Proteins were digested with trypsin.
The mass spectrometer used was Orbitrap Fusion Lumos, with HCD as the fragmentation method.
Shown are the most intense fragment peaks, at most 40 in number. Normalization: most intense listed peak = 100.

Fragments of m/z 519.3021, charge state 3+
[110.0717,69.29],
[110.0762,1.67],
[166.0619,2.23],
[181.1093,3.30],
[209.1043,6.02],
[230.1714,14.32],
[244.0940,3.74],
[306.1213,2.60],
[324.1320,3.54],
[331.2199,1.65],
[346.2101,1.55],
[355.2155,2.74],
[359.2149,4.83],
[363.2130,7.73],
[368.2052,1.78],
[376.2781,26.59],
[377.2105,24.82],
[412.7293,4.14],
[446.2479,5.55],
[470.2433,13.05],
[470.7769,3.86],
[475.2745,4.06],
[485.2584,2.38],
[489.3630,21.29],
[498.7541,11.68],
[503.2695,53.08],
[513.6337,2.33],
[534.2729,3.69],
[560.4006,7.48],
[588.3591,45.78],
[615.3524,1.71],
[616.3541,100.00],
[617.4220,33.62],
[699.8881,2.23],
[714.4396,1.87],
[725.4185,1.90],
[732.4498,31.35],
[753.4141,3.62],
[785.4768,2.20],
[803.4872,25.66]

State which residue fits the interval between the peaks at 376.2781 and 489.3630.
gap=113.0849; residue=leucine or isoleucine (L/I); residue mass=113.0841

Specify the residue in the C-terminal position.
Lysine, i.e. K.

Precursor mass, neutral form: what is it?
Mass (neutral) 1554.884 Da, computed as (m/z − 1.00728) × 3.

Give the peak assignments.
mz,ion
110.0717,immonium H
181.1093,internal-HA-CO
209.1043,internal-HA
230.1714,intact tag
244.0940,internal-ADG
324.1320,internal-HAD
331.2199,a1
359.2149,b1
368.2052,b5-H2O++
376.2781,y1
377.2105,b5++
412.7293,b6++
446.2479,b2
470.2433,b7++
470.7769,y7++
475.2745,a3
485.2584,b3-H2O
489.3630,y2
498.7541,b8++
503.2695,b3
534.2729,b9++
560.4006,y3
588.3591,a4
616.3541,b4
617.4220,y4
714.4396,y5-H2O
725.4185,a5
732.4498,y5
753.4141,b5
785.4768,y6-H2O
803.4872,y6

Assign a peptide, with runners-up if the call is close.
(tmt)-ESGIHADGALK(tmt)
Match confidence: 0.99

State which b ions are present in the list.
b1, b2, b3, b4, b5, b6, b7, b8 and b9.

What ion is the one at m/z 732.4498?
The signal at m/z 732.4498 is annotated y5: the last 5 residues (DGALK), charge 1+.